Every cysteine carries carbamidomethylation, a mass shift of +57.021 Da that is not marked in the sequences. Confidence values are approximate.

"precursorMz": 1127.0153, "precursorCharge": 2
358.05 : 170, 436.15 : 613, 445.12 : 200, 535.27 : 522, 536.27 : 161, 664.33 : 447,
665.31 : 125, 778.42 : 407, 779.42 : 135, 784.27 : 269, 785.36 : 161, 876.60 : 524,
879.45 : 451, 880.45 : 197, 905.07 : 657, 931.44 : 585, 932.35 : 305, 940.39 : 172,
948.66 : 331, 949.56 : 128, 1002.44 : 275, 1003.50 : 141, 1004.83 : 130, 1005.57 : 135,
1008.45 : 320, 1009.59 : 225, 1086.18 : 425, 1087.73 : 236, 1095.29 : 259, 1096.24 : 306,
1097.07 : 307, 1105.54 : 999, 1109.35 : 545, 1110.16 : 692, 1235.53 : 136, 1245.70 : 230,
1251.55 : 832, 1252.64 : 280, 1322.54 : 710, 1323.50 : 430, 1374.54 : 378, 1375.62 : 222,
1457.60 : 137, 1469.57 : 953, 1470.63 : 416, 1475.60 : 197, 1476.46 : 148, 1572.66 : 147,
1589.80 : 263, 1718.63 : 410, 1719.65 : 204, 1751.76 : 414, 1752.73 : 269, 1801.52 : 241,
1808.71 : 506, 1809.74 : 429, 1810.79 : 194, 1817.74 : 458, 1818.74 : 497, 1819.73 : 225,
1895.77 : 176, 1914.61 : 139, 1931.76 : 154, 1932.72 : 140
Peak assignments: y3+ = 436.15 | y4+ = 535.27 | y5+ = 664.33 | y6+ = 778.42 | y7+ = 879.45 | y8+ = 1008.45 | y10+ = 1251.55 | y11+ = 1322.54 | y12+ = 1469.57 | y15+ = 1751.76 | y15++ = 876.60 | y16+ = 1808.71 | y16++ = 905.07 | y17+ = 1895.77 | y17++ = 948.66 | y18++ = 1004.83 | b3+ = 358.05 | b4+ = 445.12 | b8+ = 784.27 | b9+ = 931.44 | b10+ = 1002.44 | b13+ = 1374.54 | b14+ = 1475.60 | b16+ = 1718.63 | b17+ = 1817.74 | b18+ = 1931.76 | b14-H2O+ = 1457.60 | b15-NH3+ = 1572.66 | y4+ M+1 = 536.27 | y5+ M+1 = 665.31 | y6+ M+1 = 779.42 | b8+ M+1 = 785.36 | y7+ M+1 = 880.45 | b9+ M+1 = 932.35 | b10+ M+1 = 1003.50 | y8+ M+1 = 1009.59 | y10+ M+1 = 1252.64 | y11+ M+1 = 1323.50 | b13+ M+1 = 1375.62 | y12+ M+1 = 1470.63 | b14+ M+1 = 1476.46 | b16+ M+1 = 1719.65 | y15+ M+1 = 1752.73 | y16+ M+1 = 1809.74 | b17+ M+1 = 1818.74 | b18+ M+1 = 1932.72
Putative peptide: [+42.0106]-AMLSGPGQFAENETNEVNFR
Confidence: 0.90
PTMs: acetylation on the N-terminus
Elemental formula: C96H145N27O34S
Theoretical neutral mass: 2252.0168 Da
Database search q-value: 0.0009
Protein match: Elongin-C (ELOC, Q15369)
Residues: 44-63
Species: Homo sapiens
Observed mass: 2252.016 Da
Order not fixed by the main ion series: A1-M2, P6-Q8, E11-N12, F19-R20

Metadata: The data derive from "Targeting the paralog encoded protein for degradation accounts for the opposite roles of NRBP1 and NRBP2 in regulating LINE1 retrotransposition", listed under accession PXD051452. The sample is from Homo sapiens. Conditions of this sample: strain: MCF-7; material: cells; extract: immunoprecipitate, in-gel trypsin digest. Protein cleavage by trypsin. The fragment scans are low resolution (about ±0.5 m/z).